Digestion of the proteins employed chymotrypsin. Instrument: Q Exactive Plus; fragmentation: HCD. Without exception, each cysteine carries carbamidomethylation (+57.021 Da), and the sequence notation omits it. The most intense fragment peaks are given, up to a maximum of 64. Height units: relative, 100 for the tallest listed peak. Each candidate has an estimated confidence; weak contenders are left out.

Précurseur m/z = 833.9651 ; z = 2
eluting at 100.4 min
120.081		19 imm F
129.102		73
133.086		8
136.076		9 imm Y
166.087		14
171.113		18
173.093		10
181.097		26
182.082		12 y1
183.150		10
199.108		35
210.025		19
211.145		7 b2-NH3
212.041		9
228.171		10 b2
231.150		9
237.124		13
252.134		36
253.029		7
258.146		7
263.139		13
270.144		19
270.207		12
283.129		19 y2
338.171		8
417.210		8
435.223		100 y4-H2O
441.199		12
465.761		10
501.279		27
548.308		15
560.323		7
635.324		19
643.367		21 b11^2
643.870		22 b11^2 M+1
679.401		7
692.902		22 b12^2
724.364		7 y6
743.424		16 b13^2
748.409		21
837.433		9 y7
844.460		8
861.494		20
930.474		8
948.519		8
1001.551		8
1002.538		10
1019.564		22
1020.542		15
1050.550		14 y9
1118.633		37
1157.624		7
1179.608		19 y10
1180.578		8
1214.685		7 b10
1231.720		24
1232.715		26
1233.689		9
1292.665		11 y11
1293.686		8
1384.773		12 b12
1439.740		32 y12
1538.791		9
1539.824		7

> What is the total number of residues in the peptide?
Residues: 14.

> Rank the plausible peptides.
KVFLENVIRDAVTY
Confidence: 0.99

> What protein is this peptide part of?
Histone H4 (H4C1, P62805), residues 60 to 73.